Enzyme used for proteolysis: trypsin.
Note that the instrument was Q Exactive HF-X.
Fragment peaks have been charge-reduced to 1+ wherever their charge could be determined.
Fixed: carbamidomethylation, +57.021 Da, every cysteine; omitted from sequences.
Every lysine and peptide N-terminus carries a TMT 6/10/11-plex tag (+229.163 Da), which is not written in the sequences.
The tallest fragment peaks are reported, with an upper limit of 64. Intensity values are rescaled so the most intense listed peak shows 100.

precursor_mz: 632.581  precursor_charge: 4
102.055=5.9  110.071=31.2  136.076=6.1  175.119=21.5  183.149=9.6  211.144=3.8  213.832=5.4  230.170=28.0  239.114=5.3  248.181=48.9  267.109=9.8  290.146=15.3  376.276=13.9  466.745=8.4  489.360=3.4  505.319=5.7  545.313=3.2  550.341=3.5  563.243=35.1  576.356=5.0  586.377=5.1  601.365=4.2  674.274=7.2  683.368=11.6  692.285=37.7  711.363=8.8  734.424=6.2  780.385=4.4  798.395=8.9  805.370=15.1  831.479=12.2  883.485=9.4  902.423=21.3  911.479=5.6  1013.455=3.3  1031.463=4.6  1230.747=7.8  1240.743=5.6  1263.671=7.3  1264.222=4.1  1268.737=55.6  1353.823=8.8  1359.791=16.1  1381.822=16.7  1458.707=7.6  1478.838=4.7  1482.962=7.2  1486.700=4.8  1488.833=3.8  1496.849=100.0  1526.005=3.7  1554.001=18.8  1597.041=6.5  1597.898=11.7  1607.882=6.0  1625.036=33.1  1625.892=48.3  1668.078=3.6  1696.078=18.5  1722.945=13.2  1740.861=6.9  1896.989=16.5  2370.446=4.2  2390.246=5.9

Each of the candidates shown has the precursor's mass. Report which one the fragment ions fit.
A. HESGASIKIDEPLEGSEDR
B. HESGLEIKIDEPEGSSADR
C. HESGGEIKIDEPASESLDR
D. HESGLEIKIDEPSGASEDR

Final answer: A, HESGASIKIDEPLEGSEDR.

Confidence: secure
Fragment annotation: immonium E at 102.06 | immonium H at 110.07 | y(1) at 175.12 | int(PL-CO) at 183.15 | int(PL) at 211.14 | tag ion at 230.17 | y(2) at 290.15 | y(5) at 563.24 | int(KID) at 586.38 | y(6)-H2O at 674.27 | a(5) at 683.37 | y(6) at 692.29 | b(5) at 711.36 | b(6)-H2O at 780.39 | b(6) at 798.40 | y(7) at 805.37 | a(7) at 883.49 | y(8) at 902.42 | b(7) at 911.48 | y(9)-H2O at 1013.46 | y(9) at 1031.46 | a(8) at 1240.74 | b(8) at 1268.74 | a(9) at 1353.82 | b(9) at 1381.82 | b(10)-H2O at 1478.84 | b(10) at 1496.85 | a(11) at 1597.90 | b(11)-H2O at 1607.88 | b(11) at 1625.89 | b(12) at 1722.95